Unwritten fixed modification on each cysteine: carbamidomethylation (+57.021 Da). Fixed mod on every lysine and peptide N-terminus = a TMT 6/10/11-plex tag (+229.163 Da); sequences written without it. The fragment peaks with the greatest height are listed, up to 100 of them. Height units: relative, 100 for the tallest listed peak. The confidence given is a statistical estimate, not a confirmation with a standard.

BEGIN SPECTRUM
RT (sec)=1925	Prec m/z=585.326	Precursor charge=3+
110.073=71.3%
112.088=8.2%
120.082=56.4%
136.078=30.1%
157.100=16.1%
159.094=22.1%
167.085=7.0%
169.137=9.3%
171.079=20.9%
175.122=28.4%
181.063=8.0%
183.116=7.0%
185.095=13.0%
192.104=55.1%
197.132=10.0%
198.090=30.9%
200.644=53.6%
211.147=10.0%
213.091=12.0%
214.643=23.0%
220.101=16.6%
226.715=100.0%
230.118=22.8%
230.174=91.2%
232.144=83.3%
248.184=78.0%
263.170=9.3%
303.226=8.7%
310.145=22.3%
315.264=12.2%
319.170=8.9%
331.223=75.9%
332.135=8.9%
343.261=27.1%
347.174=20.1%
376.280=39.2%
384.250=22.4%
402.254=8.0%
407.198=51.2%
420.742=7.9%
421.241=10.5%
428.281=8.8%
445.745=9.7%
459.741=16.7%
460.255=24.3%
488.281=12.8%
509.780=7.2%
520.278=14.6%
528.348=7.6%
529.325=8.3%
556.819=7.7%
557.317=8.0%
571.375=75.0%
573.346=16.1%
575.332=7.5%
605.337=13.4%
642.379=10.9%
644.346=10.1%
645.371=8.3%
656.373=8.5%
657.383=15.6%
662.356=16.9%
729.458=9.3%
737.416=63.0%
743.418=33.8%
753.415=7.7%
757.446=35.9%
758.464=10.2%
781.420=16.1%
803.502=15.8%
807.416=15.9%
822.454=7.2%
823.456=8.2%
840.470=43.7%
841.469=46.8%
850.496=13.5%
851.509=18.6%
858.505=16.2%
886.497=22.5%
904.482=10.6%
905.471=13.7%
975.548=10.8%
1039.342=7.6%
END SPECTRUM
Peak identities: [(175.122, "y1"), (232.144, "y2"), (347.174, "y3"), (460.255, "y4"), (573.346, "y5"), (807.416, "y7"), (904.482, "y8"), (331.223, "b1"), (428.281, "b2"), (737.416, "b5"), (850.496, "b6"), (743.418, "y7-CH4SO"), (840.470, "y8-CH4SO"), (303.226, "a1"), (112.088, "Imm-R-NH3"), (230.174, "tag ion"), (841.469, "y8-CH4SO isotope")]
Candidate sequences:
1. TPPPDLPSM(ox)LLDGR 99%
Chemical formula: C74[13C]4H129N18[15N]O24S; Calculated mass: 1752.9283 Da; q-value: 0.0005; Residues the ladder does not order: P3-D5, S8-M9

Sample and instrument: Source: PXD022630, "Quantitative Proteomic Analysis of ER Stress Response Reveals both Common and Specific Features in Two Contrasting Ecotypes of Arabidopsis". Biological source: Arabidopsis thaliana. Experimental condition: material: whole seedlings. The proteins were cleaved with trypsin. Mass spectrometer: Q Exactive. Fragmentation method: HCD.